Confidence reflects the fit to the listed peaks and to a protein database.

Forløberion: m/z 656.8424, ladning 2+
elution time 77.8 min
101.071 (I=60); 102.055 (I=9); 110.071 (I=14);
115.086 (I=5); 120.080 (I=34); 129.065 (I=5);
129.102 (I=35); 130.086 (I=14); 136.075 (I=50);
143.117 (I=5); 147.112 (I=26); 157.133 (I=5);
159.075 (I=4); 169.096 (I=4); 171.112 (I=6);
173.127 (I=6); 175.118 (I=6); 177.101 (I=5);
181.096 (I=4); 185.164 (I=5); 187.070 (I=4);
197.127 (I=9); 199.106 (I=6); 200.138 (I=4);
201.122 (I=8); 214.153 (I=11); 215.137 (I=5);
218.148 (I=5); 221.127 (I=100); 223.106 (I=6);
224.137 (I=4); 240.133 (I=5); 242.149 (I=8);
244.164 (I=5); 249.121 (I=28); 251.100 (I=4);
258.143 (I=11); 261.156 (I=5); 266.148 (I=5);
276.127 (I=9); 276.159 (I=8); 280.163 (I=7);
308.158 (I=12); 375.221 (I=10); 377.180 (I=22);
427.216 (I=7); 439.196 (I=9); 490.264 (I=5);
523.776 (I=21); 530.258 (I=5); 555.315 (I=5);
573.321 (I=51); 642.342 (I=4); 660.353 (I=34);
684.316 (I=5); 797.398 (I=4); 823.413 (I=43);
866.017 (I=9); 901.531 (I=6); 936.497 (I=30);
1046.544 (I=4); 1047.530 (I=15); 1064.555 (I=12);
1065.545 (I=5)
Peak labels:
mz,ion
221.13,a2
101.07,imm(Q)
573.32,y5
136.08,imm(Y)
823.41,y7
129.10,y1-18
120.08,imm(F)
660.35,y6
936.50,y8
249.12,b2
147.11,y1
377.18,b3
523.78,y9-18(2+)
1047.53,y9-17
130.09,y1-17
1064.56,y9
214.15,QL-28 internal
258.14,y2-18
375.22,y3
102.06,imm(E)
242.15,QL internal
201.12,TV internal
427.22,PTVE internal
223.11,YS-28 internal
171.11,PT-28 internal
199.11,PT internal
173.13,TV-28 internal
555.32,y5-18
490.26,b4
1046.54,y9-18
181.10,PT-18 internal
642.34,y6-18
251.10,YS internal
ID: TFQLYSPTVEK (99%)
Molecular formula: C61H93N13O19; Calculated monoisotopic mass: 1311.6711 Da; Error: -0.6 ppm; Bond coverage: 7 of 10; Observed mass: 1311.670 Da

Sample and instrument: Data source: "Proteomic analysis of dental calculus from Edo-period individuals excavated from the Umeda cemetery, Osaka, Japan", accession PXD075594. Calculus (<10 mg) decalcified with EDTA (Tryps-IN protocol); EDTA supernatant and washed pellet fractions digested with trypsin and Lys-C, C18 StageTip cleanup; LC-MS/MS on Orbitrap Q Exactive Plus. Recorded for this sample: organism: Homo sapiens; material: dental calculus (archaeological). Protease for the digest: trypsin. Measured on Q Exactive Plus (HCD).